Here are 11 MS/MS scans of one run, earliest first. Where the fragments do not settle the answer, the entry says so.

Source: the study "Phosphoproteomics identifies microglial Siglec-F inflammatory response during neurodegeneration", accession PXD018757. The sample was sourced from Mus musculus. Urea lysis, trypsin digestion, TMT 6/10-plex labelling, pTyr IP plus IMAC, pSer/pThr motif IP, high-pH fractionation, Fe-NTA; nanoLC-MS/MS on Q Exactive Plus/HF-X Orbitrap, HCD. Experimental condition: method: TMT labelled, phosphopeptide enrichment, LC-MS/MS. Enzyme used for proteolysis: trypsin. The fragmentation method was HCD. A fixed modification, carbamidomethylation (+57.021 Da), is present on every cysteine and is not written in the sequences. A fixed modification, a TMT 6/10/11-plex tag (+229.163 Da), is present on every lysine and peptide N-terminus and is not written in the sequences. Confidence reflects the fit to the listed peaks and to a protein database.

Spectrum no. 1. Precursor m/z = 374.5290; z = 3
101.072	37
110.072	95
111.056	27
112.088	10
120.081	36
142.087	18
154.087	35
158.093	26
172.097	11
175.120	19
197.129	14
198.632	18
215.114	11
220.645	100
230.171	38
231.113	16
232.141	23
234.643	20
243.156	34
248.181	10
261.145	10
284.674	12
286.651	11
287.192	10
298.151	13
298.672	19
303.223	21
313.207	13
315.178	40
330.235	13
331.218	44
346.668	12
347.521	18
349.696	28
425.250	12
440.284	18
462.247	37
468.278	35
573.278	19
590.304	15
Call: THQFM(ox)GR, 50%
Fragment ions:
101.072 → imm(Q)
110.072 → imm(H)
112.088 → imm(R-NH3)
120.081 → imm(F)
158.093 → y1-NH3
175.120 → y1
215.114 → y2-NH3
230.171 → cleaved tag
232.141 → y2
234.643 → b2++
298.672 → b3++
303.223 → a1
315.178 → y3-CH4SO
331.218 → b1
440.284 → a2
462.247 → y4-CH4SO
468.278 → b2
590.304 → y5-CH4SO

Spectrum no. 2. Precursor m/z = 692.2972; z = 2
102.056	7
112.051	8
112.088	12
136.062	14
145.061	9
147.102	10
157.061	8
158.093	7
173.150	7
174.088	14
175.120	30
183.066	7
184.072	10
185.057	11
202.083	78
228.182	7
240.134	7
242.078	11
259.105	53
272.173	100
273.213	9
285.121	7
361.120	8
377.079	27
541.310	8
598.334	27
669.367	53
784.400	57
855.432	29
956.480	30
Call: no reliable match

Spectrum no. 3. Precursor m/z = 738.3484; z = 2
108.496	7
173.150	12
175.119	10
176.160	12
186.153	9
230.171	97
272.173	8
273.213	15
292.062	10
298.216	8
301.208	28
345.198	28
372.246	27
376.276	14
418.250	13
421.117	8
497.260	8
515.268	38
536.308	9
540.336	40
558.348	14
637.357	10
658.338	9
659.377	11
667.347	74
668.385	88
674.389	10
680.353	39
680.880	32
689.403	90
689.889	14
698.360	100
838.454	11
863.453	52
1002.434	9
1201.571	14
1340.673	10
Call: DTS(ph)PETCK, 75%; or DT(ph)SPETCK, 10%
Positional isomers that this scan does not fully resolve.
From protein: Putative ATP-dependent RNA helicase DHX57 (Dhx57, Q6P5D3); Position in protein: 299-306
Fragment ions for the first candidate:
230.171 → cleaved tag
345.198 → b1
376.276 → y1
418.250 → a2
515.268 → b3-H3PO4
536.308 → y2
637.357 → y3
863.453 → y5

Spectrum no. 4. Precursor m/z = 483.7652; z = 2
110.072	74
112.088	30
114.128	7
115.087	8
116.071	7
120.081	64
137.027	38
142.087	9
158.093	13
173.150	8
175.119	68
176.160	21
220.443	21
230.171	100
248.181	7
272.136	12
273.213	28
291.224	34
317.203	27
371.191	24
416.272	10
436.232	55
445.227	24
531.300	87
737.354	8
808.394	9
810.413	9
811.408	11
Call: none found

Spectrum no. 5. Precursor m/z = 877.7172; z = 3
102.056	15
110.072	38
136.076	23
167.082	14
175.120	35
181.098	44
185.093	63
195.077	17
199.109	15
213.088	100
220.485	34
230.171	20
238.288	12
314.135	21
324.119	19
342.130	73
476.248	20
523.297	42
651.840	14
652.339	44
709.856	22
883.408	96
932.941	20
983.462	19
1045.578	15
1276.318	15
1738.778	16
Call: no peptide assigned

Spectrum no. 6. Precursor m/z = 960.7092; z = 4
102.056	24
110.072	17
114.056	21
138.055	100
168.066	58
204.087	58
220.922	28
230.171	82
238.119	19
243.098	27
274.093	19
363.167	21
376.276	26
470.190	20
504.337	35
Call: none found

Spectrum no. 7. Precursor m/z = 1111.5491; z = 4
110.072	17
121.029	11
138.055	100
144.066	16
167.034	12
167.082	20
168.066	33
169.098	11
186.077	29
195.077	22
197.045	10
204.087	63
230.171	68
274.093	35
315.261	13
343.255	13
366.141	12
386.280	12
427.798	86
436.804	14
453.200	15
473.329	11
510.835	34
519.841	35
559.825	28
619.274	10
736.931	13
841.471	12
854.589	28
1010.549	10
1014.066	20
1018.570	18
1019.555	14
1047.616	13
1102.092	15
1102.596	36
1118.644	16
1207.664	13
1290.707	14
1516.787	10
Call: none found

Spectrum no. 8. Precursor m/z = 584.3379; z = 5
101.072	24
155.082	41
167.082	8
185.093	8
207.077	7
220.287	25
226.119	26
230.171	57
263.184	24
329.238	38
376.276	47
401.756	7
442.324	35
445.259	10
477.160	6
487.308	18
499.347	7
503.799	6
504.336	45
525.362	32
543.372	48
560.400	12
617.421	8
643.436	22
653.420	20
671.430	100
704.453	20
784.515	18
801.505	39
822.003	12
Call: none found

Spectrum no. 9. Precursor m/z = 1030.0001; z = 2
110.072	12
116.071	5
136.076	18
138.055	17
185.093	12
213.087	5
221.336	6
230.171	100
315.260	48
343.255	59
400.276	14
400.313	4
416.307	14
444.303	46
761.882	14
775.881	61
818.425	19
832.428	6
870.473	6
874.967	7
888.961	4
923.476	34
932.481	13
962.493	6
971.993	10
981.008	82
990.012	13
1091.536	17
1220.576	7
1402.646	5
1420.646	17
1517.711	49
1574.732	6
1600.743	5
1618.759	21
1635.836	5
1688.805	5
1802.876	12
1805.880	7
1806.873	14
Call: none found

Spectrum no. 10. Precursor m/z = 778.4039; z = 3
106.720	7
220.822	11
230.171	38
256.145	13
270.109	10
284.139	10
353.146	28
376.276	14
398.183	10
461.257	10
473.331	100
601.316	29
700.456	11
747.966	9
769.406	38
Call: SGSAS(ph)PAPGDTLPWNLPK, 85%
Mods: phosphorylation on S5
Fragment ions:
230.171 → cleaved tag
256.145 → internal-PW-CO
270.109 → internal-PGD
284.139 → internal-PW
376.276 → y1
398.183 → internal-PWN
461.257 → b3
473.331 → y2
601.316 → b5-H3PO4
700.456 → y4
769.406 → b7-H3PO4

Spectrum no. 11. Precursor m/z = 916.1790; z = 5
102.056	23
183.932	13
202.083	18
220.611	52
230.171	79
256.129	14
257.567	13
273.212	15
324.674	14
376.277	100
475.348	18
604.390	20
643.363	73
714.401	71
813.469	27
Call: not identified